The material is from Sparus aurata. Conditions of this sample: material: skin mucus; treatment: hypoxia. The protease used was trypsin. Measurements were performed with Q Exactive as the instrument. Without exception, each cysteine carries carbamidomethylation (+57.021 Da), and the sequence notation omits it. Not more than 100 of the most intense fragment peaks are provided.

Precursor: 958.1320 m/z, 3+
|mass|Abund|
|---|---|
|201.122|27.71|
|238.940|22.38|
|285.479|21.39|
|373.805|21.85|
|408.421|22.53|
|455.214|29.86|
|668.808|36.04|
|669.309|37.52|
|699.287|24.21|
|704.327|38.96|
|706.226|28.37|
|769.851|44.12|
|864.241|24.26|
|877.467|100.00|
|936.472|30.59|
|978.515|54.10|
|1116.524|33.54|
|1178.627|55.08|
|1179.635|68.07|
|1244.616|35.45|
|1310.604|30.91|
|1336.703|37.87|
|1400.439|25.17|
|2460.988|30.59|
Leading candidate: VLHMDRNSYYGAESASITPLEDLYK
Confidence in the match: 90%
Could also be: none
Mods: none | Molecular formula: C127H194N32O42S | Calculated mass: 2871.3749 Da | Precursor mass error: -0.3 ppm | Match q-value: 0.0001 | Protein match: Rab GDP dissociation inhibitor (GDI2, A0A671WL85) | Observed mass: 2871.374 Da | Order not fixed by the main ion series: V1-Y9, Y10-G11, S14-A15, S16-I17, P19-K25
Peaks accounted for: y7+ at 877.467 | y10+ iso1 at 1179.635 | y10+ at 1178.627 | y8+ at 978.515 | b12++ at 704.327 | y12+ at 1336.703 | b11++ iso1 at 669.309 | b11++ at 668.808 | b9+ at 1116.524 | PLED internal at 455.214 | SI internal at 201.122